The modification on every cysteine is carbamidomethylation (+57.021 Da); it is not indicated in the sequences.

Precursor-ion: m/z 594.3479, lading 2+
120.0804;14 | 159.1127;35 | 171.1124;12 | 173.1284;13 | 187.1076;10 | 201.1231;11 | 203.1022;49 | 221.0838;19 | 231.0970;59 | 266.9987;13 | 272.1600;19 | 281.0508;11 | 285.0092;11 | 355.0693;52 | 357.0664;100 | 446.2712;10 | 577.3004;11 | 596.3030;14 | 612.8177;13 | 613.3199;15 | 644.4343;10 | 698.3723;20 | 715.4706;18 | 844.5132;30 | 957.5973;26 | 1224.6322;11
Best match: TEIEATLVALK
Confidence in the match: 0.90
PTMs: none
Chemical formula: C53H94N12O18
Explained intensity: 32%
Bonds covered: 4 of 10
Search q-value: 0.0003
Observed mass: 1186.681 Da
Order not shown by the fragments: T1-E2, T6-K11
Fragment assignments: 203.1022 a2, 231.0970 b2, 644.4343 y6, 715.4706 y7, 844.5132 y8, 957.5973 y9

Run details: Metaproteomic analysis of biological traces recovered from historical garments to identify proteins from humans, microbes and other organisms. Thirteen textile samples were analysed. Digestion: trypsin. Acquisition instrument: Orbitrap Astral.